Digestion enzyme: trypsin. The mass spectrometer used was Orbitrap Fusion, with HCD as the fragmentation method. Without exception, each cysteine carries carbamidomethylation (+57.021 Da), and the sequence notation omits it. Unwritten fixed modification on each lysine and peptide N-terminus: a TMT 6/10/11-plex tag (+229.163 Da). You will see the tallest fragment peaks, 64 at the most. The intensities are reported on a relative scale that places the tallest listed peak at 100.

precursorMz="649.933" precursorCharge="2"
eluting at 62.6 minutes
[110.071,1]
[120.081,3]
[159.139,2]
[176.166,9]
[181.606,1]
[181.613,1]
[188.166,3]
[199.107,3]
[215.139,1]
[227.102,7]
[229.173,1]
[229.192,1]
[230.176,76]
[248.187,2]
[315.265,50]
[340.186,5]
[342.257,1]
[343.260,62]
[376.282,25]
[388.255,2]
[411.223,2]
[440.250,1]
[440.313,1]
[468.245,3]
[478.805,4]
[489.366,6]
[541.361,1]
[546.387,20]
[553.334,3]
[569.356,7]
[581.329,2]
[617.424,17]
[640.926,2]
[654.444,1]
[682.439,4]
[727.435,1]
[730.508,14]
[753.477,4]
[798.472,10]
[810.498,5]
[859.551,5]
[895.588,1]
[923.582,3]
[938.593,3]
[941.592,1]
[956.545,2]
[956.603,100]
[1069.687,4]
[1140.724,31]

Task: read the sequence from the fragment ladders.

Precursor neutral mass is 1297.851 Da (m/z 649.933, charge state 2+).

The y-ion series, read from the C-terminus, with a start of 19.018 (water plus a proton):
y1 376.282: +357.264 = K(+229.16)
y2 489.366: +113.084 = L/I
y3 546.387: +57.021 = G
y4 617.424: +71.037 = A
y5 730.508: +113.084 = L/I
y6 859.551: +129.043 = E
y7 956.603: +97.052 = P
Going from the last y ion to the whole peptide (MH+): 342.26 = L/I with the terminal +229.16

b series, read from the N-terminus, beginning at a proton (1.007):
b1 343.260: +342.253 = L/I with the terminal +229.16
b2 440.313: +97.053 = P
b3 569.356: +129.043 = E
b4 682.439: +113.083 = L/I
b5 753.477: +71.038 = A
b6 810.498: +57.021 = G
b7 923.582: +113.084 = L/I
The gap from the last b ion to the whole peptide (MH+, less water) is 357.27, which corresponds to K(+229.16)

The peptide comes out as IPELAGIK, calculated mass 1297.838 Da. Caveat: nothing in these steps tells L from I.

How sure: confident
Ion assignments:
internal PE-CO	199.107
internal PE	227.102
a1	315.265
b1	343.260
y1	376.282
b2	440.313
y7 2+	478.805
y2	489.366
a3	541.361
y3	546.387
b3	569.356
y4	617.424
precursor-H2O 2+	640.926
a4	654.444
b4	682.439
y5	730.508
b5	753.477
b6	810.498
y6	859.551
a7	895.588
b7	923.582
y7-H2O	938.593
y7	956.603